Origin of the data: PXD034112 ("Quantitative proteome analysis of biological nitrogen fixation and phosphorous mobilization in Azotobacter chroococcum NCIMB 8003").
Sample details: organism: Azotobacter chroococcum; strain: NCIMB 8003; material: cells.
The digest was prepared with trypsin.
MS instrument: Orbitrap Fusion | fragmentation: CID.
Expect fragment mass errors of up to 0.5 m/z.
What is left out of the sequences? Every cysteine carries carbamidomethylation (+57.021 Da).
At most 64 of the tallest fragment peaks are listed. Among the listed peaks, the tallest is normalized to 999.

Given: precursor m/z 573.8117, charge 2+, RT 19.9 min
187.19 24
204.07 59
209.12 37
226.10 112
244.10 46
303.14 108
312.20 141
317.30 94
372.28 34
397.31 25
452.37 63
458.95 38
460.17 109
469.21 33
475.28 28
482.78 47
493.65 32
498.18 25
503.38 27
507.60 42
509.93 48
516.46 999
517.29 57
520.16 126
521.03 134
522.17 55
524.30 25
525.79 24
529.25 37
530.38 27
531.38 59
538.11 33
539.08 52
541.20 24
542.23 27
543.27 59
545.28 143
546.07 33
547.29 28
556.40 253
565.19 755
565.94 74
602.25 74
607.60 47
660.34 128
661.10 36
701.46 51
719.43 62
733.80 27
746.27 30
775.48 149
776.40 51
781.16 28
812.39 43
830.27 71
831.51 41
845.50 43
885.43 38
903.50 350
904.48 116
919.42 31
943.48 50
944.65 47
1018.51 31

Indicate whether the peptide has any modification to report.
None.

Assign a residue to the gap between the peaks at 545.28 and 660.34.
The spacing of 115.06 matches aspartate (D), whose residue mass is 115.03.

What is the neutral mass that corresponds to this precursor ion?
1145.609 Da, obtained as 2 × (m/z − 1.00728).

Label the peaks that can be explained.
516.46 is y9 2+ | 565.19 is precursor-H2O 2+ | 903.50 is y8 | 775.48 is y7 | 545.28 is y5 | 660.34 is y6 | 904.48 is y8 13C | 226.10 is b2-H2O | 317.30 is y3 | 602.25 is b5 | 204.07 is y2 | 776.40 is y7 13C | 701.46 is b6 | 943.48 is b8 | 244.10 is b2 | 812.39 is b7-H2O | 885.43 is y8-H2O | 372.28 is b3 | 469.21 is b4-H2O

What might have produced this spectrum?
DKKDDVELGK - firm

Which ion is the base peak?
The ion y9 2+ accounts for m/z 516.46: the last 9 residues (KKDDVELGK), charge 2+.